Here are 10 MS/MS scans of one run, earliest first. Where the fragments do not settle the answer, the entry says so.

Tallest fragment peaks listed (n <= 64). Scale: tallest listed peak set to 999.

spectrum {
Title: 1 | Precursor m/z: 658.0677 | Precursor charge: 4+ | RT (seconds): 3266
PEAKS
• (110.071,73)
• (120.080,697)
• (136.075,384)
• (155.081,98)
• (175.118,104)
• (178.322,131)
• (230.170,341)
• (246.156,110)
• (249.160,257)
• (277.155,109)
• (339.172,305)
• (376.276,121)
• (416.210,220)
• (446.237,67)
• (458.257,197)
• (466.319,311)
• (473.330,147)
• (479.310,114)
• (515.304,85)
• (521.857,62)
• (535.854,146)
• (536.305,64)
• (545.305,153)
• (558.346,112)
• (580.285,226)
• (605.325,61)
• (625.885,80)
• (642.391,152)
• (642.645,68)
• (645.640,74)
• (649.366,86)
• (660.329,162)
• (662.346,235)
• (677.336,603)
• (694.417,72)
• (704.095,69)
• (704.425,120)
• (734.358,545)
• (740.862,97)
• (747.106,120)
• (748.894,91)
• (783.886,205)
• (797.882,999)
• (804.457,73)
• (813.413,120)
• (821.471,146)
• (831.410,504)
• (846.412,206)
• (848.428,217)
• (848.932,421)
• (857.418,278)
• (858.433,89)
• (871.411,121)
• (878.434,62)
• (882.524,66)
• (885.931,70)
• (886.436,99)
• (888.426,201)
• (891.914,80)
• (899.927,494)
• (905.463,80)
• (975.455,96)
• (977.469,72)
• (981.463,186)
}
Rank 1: [TMT6plex]-GGNFGFGDSR[Dimethyl]GGGGNFGPGPGSNFR (80%)
Identified fragments:
imm F: 120.080
int. GP: 155.081
y1: 175.118
whole tag: 230.170
y6²⁺: 339.172
y8²⁺: 416.210
b3: 458.257
y5: 580.285
b4: 605.325
b5: 662.346
y6: 677.336
y7: 734.358
b14²⁺: 740.862
b15²⁺: 797.882
y8: 831.410
b7-H2O: 848.428
b16²⁺: 871.411
y9: 888.426
b17²⁺: 899.927
y20-H2O²⁺: 975.455
b8: 981.463

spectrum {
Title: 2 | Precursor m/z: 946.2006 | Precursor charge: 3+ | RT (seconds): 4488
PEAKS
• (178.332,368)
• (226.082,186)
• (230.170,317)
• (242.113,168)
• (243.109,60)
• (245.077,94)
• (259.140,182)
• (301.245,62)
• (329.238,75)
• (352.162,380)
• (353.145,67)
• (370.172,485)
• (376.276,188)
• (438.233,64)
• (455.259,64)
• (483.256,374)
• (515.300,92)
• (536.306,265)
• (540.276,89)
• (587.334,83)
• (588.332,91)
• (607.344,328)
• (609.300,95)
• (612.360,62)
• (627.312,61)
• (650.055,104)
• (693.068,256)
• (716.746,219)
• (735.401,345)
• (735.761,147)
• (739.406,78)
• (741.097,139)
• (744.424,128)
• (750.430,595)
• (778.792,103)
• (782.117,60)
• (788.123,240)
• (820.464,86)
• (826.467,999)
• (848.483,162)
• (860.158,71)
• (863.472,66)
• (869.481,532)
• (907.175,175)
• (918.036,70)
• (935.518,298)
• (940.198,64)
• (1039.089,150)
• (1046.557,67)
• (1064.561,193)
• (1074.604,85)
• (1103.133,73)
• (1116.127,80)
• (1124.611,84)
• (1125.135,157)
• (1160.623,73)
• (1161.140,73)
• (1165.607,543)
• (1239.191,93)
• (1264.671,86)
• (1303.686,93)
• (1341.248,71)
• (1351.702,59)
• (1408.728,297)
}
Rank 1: [TMT6plex]-VGEFSGANK[TMT6plex]EK[TMT6plex]LEATIN[Deamidated]ELV (65%)
Identified fragments:
whole tag: 230.170
a1: 301.245
b1: 329.238
b3: 515.300
y5: 588.332
b10²⁺: 739.406
b11²⁺: 918.036
precursor-H2O³⁺: 940.198
b13²⁺: 1039.089
b14²⁺: 1074.604
b15-H2O²⁺: 1116.127
b15²⁺: 1125.135
b17²⁺: 1239.191

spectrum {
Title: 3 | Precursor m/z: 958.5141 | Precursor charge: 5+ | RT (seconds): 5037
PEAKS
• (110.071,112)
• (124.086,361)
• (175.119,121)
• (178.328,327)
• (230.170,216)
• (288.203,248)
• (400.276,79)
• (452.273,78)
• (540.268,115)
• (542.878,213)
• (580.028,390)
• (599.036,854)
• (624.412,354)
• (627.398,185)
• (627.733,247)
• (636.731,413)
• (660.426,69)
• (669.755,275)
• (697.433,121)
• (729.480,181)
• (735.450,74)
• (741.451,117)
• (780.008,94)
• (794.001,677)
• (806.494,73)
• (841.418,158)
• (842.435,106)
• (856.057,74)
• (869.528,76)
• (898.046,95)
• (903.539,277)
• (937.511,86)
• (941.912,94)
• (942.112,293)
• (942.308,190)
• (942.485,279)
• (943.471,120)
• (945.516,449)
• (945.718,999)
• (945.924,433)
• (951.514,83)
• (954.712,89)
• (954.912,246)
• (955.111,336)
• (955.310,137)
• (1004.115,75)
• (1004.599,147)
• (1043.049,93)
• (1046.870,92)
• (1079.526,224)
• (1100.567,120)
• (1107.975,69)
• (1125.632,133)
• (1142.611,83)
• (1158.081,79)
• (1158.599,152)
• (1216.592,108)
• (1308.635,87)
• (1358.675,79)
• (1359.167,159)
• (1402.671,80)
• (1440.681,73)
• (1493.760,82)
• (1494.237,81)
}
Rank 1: [TMT6plex]-GILTLK[TMT6plex]YPIEHGIITNWDDM[Oxidation]EK[TMT6plex]IWHHTFYNELR picked at isotope +2 (85%)
Modified residues: a TMT 6/10/11-plex tag on the N-terminus, a TMT 6/10/11-plex tag on K6, oxidation on M20 and a TMT 6/10/11-plex tag on K22
Molecular formula: C214[13C]12H340N51[15N]3O58S
Theoretical neutral mass: 4785.5350 Da
Residues the ladder does not order: G1-I2, L3-K6, P8-I9, H11-I14, T15-N16, W17-I23, H26-T27, F28-E31
Identified fragments:
imm H: 110.071
y1: 175.119
whole tag: 230.170
y2: 288.203
b2: 400.276
y8²⁺: 540.268
b6²⁺: 542.878
b7²⁺: 624.412
b14³⁺: 669.755
b9²⁺: 729.480
b16³⁺: 741.451
b10²⁺: 794.001
y6: 841.418
precursor-NH3⁵⁺: 954.712
precursor-NH3⁵⁺ M+1: 954.912
precursor-NH3⁵⁺ M+2: 955.111
precursor-NH3⁵⁺ M+3: 955.310
b14²⁺: 1004.115
y8: 1079.526
y9: 1216.592
y10: 1402.671

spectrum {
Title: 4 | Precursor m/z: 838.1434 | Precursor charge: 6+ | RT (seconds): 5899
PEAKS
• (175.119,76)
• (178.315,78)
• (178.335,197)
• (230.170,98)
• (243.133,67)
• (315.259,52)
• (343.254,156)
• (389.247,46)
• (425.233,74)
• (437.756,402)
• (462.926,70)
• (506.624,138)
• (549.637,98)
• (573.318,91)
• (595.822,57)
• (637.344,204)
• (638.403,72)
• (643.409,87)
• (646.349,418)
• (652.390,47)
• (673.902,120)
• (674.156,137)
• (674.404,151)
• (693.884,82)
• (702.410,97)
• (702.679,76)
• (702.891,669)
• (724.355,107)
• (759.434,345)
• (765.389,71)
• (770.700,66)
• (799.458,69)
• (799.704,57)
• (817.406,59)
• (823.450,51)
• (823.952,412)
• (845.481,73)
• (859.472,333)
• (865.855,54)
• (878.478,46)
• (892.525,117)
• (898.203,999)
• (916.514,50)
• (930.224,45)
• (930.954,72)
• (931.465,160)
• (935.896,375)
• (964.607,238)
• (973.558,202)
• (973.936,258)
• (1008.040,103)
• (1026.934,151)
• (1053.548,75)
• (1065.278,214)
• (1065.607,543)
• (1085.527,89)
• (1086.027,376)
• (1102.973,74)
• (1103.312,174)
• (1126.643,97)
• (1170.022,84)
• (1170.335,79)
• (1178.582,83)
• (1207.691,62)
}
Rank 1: [TMT6plex]-K[TMT6plex]DGN[Deamidated]ASGTTLLEALDC[Carbamidomethyl]ILPPTRPTDK[TMT6plex]PLRLPLQDVYK[TMT6plex] (85%)
Modified residues: a TMT 6/10/11-plex tag on the N-terminus, a TMT 6/10/11-plex tag on K1, deamidation on N4, carbamidomethylation on C16, a TMT 6/10/11-plex tag on K26 and a TMT 6/10/11-plex tag on K37
Molecular formula: C213[13C]16H380N52[15N]4O66S
Theoretical neutral mass: 5022.8239 Da
Residues the ladder does not order: K1-N4, A5-T8, P20-D25, K26-D34, V35-K37
Identified fragments:
whole tag: 230.170
int. LE: 243.133
b4²⁺: 437.756
b8²⁺: 595.822
b9-H2O²⁺: 637.344
y3: 638.403
y12³⁺: 643.409
b9²⁺: 646.349
b10-H2O²⁺: 693.884
b10²⁺: 702.891
b11²⁺: 759.434
b12²⁺: 823.952
b13²⁺: 859.472
y18³⁺: 865.855
y19³⁺: 898.203
y20³⁺: 935.896
y12²⁺: 964.607
y22³⁺: 1026.934
b16²⁺: 1053.548
y23³⁺: 1065.278
y23³⁺ M+1: 1065.607
y24³⁺: 1102.973
y24³⁺ M+1: 1103.312
y25³⁺: 1126.643

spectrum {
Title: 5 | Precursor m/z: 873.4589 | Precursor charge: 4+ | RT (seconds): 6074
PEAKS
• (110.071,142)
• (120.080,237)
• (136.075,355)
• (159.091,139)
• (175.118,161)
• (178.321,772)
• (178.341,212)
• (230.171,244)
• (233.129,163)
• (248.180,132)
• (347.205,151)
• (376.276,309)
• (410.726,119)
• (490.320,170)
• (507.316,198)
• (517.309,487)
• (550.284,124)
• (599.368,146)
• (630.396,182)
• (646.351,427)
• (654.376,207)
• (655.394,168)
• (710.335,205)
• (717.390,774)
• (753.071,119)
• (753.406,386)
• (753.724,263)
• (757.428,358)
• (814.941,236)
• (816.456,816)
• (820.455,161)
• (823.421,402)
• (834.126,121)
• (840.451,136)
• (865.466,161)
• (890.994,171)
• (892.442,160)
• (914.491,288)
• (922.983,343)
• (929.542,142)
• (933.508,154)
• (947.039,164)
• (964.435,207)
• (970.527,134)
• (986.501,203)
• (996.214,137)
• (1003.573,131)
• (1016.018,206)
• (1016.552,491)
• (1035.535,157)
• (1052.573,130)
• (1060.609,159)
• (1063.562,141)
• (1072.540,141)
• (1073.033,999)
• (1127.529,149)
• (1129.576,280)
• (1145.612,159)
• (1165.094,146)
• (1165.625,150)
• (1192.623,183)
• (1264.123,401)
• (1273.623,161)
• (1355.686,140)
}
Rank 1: [TMT6plex]-EYGM[Oxidation]IYLGK[TMT6plex]DTNGENIAESLVAEGLATR picked at isotope +2 (85%); else [TMT6plex]-EYGM[Oxidation]IYLGK[TMT6plex]DTN[Deamidated]GENIAESLVAEGLATR picked at isotope +1 (5%)
Modified residues: a TMT 6/10/11-plex tag on the N-terminus, oxidation on M4 and a TMT 6/10/11-plex tag on K9
Molecular formula: C146[13C]8H248N36[15N]2O51S
Theoretical neutral mass: 3487.7910 Da
Residues the ladder does not order: E1-A17, E18-S19, G24-L25, A26-T27
Identified fragments under the best match:
imm Y: 136.075
y1: 175.118
whole tag: 230.171
y3: 347.205
y5: 517.309
y6: 646.351
y7: 717.390
y8: 816.456
y9: 929.542
y11: 1145.612

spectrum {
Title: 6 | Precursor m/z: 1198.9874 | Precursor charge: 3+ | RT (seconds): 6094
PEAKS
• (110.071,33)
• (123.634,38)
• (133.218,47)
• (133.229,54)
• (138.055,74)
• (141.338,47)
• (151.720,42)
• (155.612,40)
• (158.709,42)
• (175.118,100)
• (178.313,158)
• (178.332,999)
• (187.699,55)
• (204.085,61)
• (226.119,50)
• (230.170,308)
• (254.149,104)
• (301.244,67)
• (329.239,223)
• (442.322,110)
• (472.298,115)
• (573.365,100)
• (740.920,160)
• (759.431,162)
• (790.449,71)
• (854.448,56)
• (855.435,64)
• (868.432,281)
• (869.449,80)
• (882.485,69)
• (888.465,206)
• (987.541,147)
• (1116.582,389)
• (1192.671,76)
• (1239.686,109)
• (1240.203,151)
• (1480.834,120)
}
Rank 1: [TMT6plex]-VIMGEEVEPVGLMTGSGVVGVK[TMT6plex]VPQFSFSR picked at isotope +1 (90%)
Modified residues: a TMT 6/10/11-plex tag on the N-terminus and a TMT 6/10/11-plex tag on K22
Molecular formula: C156[13C]8H267N37[15N]2O46S2
Theoretical neutral mass: 3592.9403 Da
Residues the ladder does not order: G4-E5, P9-V18, G20-V23, P24-S29
Identified fragments:
y1: 175.118
int. PQ: 226.119
whole tag: 230.170
int. PVG: 254.149
a1: 301.244
b1: 329.239
b2: 442.322
b3: 573.365
y11²⁺: 740.920
b5: 759.431
y12²⁺: 790.449
y7: 868.432
b6: 888.465
b7: 987.541
b8: 1116.582
precursor-H2O³⁺: 1192.671
y22²⁺: 1239.686
y11: 1480.834

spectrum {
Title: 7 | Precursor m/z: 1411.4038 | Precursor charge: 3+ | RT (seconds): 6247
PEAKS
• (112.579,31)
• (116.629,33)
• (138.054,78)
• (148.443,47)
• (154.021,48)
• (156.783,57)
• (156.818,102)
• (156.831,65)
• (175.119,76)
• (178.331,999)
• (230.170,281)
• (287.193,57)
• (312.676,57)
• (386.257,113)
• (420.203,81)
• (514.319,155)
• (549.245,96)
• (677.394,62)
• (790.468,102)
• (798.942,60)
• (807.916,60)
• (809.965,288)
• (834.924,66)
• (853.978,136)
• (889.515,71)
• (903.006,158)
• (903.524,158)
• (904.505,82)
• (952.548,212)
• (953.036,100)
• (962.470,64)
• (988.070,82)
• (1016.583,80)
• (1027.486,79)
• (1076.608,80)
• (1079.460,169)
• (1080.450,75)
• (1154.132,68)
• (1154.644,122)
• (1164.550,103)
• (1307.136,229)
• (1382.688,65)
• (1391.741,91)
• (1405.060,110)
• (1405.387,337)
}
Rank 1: [TMT6plex]-GVQYLNEIK[TMT6plex]DSVVAGFQWATK[TMT6plex]EGALC[Carbamidomethyl]EENMR picked at isotope +2 (90%); else [TMT6plex]-GVQYLNEIK[TMT6plex]DSVVAGFQ[Deamidated]WATK[TMT6plex]EGALC[Carbamidomethyl]EENMR picked at isotope +1 (5%)
Modified residues: a TMT 6/10/11-plex tag on the N-terminus, a TMT 6/10/11-plex tag on K9, a TMT 6/10/11-plex tag on K21 and carbamidomethylation on C26
Molecular formula: C178[13C]12H300N45[15N]3O56S2
Theoretical neutral mass: 4229.1858 Da
Residues the ladder does not order: Y4-L5, E7-D10, S11-V12, F16-Q17, W18-E22, G23-E27, N29-M30
Identified fragments under the best match:
y1: 175.119
whole tag: 230.170
b1: 287.193
b2: 386.257
y3: 420.203
b3: 514.319
y4: 549.245
b5: 790.468
b10²⁺: 809.965
b12²⁺: 903.006
b6: 904.505
b13²⁺: 952.548
y14²⁺: 962.470
b14²⁺: 988.070
b15²⁺: 1016.583
y9: 1079.460
b17²⁺: 1154.132
b17²⁺ M+1: 1154.644
precursor-NH3³⁺: 1405.060
precursor-NH3³⁺ M+1: 1405.387

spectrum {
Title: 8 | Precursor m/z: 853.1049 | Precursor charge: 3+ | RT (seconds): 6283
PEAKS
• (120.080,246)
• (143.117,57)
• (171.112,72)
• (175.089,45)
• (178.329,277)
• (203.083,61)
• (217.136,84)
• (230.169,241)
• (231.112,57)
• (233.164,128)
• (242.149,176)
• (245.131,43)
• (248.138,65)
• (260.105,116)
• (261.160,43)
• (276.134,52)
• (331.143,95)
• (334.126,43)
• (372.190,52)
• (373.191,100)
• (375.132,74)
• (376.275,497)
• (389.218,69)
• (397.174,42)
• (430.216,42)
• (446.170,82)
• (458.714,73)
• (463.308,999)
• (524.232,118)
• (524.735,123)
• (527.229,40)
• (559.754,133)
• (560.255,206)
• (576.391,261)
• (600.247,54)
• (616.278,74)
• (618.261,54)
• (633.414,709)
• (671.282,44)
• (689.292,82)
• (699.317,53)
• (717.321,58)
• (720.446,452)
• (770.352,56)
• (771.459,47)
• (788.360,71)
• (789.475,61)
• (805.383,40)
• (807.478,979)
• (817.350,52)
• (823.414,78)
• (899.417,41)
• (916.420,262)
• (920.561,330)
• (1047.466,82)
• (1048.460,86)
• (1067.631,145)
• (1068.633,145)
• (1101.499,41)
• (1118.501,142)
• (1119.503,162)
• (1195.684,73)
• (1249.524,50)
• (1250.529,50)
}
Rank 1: VAMQDATAQMAMLQFISSGLSK[TMT6plex] (99%)
Modified residues: a TMT 6/10/11-plex tag on K22
Molecular formula: C107[13C]4H186N27[15N]O34S3
Theoretical neutral mass: 2556.2953 Da
Residues the ladder does not order: V1-A2, M3-Q4, D5-A6, M12-L13
Identified fragments:
imm F: 120.080
a2: 143.117
b2: 171.112
int. AM-CO: 175.089
int. AM: 203.083
int. ML-CO: 217.136
whole tag: 230.169
int. FI-CO: 233.164
int. LQ: 242.149
int. ML: 245.131
int. QF-CO: 248.138
int. MQ: 260.105
int. FI: 261.160
int. QF: 276.134
int. AMQ: 331.143
int. MAM: 334.126
int. ATAQ: 372.190
int. MLQ: 373.191
int. MQD: 375.132
y1: 376.275
int. LQF: 389.218
b4: 430.216
int. AMQD: 446.170
y2: 463.308
b5-H2O: 527.229
y3: 576.391
b6: 616.278
y4: 633.414
b7-H2O: 699.317
b7: 717.321
y5: 720.446
b8-H2O: 770.352
b8: 788.360
y6: 807.478
b9: 916.420
y7: 920.561
b10: 1047.466
y8: 1067.631
y8 M+1: 1068.633
b11: 1118.501
b11 M+1: 1119.503
y9: 1195.684

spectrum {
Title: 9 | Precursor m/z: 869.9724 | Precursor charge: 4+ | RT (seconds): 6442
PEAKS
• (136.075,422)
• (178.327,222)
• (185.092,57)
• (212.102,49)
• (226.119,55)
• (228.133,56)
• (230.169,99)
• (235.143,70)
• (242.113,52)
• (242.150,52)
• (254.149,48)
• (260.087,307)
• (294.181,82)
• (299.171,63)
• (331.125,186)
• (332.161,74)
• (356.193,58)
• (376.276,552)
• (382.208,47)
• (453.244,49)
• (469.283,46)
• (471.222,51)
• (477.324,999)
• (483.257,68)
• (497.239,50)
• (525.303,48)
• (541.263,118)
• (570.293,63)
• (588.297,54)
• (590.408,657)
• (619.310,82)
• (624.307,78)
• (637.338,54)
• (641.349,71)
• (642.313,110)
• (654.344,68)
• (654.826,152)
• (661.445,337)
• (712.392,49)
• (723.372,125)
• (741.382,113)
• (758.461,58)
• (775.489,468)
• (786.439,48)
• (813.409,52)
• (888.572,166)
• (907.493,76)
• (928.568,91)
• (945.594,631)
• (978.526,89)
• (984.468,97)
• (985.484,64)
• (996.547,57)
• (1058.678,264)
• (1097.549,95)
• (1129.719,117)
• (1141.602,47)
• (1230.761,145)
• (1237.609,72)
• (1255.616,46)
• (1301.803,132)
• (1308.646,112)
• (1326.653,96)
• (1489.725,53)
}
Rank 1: SGDAPLTVNELGTAYVSATTGAVATALGLNALTK[TMT6plex] (99%)
Modified residues: a TMT 6/10/11-plex tag on K34
Molecular formula: C149[13C]4H255N38[15N]O52
Theoretical neutral mass: 3475.8613 Da
Residues the ladder does not order: S1-D3, P5-L6, N9-E10, G12-T13, V16-V23
Identified fragments:
imm Y: 136.075
int. LN: 228.133
whole tag: 230.169
int. AVA: 242.150
b3: 260.087
int. LNA: 299.171
b4: 331.125
int. GLNA: 356.193
y1: 376.276
y2: 477.324
int. PLTVN: 525.303
b6: 541.263
y3: 590.408
b7-H2O: 624.307
b7: 642.313
int. PLTVNE: 654.344
y4: 661.445
b8-H2O: 723.372
b8: 741.382
y5-NH3: 758.461
y5: 775.489
y6: 888.572
y7-NH3: 928.568
y7: 945.594
b10: 984.468
y8: 1058.678
b11: 1097.549
y9: 1129.719
y10: 1230.761
b13-H2O: 1237.609
b13: 1255.616
y11: 1301.803
b14-H2O: 1308.646
b14: 1326.653
b15: 1489.725

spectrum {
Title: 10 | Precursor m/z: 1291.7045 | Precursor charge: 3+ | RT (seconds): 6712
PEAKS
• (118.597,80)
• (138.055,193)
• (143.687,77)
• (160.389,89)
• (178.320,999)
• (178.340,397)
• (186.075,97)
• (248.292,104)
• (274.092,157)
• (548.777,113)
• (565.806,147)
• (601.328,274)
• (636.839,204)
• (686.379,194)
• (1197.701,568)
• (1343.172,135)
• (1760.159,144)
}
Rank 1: [TMT6plex]-GSSGASVAAAAAAAVAVVESM[Oxidation]VTATEVAPPPPPVEVPIR picked at isotope +1 (60%)
Identified fragments:
y11: 1197.701

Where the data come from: Taxonomy: Homo sapiens. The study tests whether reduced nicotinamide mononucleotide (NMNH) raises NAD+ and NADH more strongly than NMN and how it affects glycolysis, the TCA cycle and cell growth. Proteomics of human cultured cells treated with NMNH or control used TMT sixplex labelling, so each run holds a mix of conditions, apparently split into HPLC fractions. Recorded for this sample: material: cultured cells. The sample was digested using trypsin. Acquired on Orbitrap Fusion Lumos with HCD.